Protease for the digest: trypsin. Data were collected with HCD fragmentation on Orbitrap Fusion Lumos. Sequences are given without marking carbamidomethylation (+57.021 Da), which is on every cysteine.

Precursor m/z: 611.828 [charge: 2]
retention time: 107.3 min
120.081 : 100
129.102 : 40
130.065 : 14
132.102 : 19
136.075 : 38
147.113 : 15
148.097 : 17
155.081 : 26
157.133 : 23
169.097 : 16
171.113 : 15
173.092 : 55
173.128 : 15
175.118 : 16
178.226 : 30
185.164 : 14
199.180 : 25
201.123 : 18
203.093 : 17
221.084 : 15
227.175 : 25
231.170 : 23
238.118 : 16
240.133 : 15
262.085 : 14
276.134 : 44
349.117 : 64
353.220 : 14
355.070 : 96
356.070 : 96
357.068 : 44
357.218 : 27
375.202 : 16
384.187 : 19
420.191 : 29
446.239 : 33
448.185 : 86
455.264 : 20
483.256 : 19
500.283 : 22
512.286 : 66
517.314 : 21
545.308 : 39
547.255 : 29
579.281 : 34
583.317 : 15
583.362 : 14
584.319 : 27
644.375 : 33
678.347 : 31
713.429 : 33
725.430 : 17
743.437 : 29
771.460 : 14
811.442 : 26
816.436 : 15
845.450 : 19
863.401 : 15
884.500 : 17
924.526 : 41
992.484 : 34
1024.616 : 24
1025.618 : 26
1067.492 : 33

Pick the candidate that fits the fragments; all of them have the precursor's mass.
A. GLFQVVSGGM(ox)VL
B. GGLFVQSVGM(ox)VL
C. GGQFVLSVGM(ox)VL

The answer is GLFQVVSGGM(ox)VL, option A. The matched b and y ions number 10 for A, 5 for B and 4 for C.

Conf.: very high
Assigned peaks:
120.081  F immonium
132.102  y1
171.113  b2
231.170  y2
446.239  b4
517.314  a5
545.308  b5
579.281  y6
644.375  b6
678.347  y7
845.450  b9
992.484  b10